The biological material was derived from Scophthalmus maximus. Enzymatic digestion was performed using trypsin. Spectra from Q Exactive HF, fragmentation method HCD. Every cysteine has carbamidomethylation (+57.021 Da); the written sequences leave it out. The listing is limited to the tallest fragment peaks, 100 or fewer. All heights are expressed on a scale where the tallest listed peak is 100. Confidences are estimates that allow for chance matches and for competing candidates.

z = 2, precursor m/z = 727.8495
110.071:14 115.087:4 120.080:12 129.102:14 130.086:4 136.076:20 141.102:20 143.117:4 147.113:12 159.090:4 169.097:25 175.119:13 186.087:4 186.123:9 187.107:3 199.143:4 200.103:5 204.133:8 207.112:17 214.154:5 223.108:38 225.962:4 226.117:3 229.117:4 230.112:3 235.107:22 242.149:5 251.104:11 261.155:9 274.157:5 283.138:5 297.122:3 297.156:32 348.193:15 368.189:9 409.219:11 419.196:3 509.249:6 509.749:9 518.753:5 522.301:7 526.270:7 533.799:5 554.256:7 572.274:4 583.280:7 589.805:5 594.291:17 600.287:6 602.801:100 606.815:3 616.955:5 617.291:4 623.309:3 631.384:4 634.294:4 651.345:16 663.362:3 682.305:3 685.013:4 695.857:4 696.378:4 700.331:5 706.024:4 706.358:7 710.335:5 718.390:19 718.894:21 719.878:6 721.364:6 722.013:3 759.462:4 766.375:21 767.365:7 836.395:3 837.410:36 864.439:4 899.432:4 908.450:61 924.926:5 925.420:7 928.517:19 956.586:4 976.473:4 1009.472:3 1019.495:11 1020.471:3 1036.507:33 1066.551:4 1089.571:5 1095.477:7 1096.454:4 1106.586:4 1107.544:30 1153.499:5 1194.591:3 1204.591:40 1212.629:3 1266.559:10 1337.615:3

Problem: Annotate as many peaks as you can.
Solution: 120.080 immonium F, 136.076 immonium Y, 141.102 internal PA-CO, 169.097 internal PA, 175.119 y1, 200.103 internal AQ, 207.112 internal SF-CO, 223.108 a2, 235.107 internal SF, 251.104 b2, 297.156 internal PAQ, 348.193 internal LSF, 409.219 y3, 419.196 b4, 509.749 y9-H2O^2+, 518.753 y9^2+, 522.301 y4, 554.256 internal PAQAAD, 594.291 y11-NH3^2+, 600.287 b6-H2O, 602.801 y11^2+, 651.345 y5, 766.375 y6, 837.410 y7, 908.450 y8, 1036.507 y9, 1107.544 y10, 1204.591 y11

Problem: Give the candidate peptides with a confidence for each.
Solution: SYPAQAADELSFR - 0.99

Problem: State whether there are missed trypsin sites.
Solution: Zero.

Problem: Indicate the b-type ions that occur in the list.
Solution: b2 and b4.